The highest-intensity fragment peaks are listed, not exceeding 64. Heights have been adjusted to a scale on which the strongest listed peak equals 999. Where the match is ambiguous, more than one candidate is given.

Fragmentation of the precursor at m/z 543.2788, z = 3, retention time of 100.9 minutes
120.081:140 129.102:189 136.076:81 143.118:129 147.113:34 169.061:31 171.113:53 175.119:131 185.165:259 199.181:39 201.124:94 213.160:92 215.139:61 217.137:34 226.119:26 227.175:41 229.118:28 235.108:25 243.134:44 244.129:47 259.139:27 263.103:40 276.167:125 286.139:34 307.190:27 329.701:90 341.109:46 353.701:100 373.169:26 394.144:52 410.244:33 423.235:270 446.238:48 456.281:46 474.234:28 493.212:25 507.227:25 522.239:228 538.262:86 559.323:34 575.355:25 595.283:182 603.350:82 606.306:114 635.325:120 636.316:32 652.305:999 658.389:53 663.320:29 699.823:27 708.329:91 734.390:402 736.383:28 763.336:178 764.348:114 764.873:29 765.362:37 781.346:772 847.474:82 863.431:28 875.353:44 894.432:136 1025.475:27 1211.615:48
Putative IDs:
* VIKDFMIQ[Deamidated]GGDFTR: 0.99
Formula: C73H114N18O22S; Calculated monoisotopic mass: 1626.8076 Da; Protein match: Peptidyl-prolyl cis-trans isomerase B (PPIB, P23284); Precursor neutral mass: 1626.815 Da; Order taken from the database: K3-D4
Labelled peaks: 120.081: immonium F, 175.119: y1, 185.165: a2, 213.160: b2, 215.139: int(IQ[Deamidated]-CO), 235.108: int(DF-CO), 243.134: int(IQ[Deamidated]), 244.129: int(KD), 259.139: y2-NH3, 263.103: int(DF), 276.167: y2, 394.144: int(DFM), 423.235: y3, 456.281: b4, 507.227: int(DFMI), 522.239: int(KDFM), 538.262: y4, 575.355: a5, 595.283: y5, 603.350: b5, 652.305: y6, 699.823: y12-NH3(2+), 708.329: y12(2+), 734.390: b6, 763.336: y7-H2O, 764.873: y13(2+), 781.346: y7, 847.474: b7, 894.432: y8, 1025.475: y9

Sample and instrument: Organism: Homo sapiens. Fragmentation used: HCD.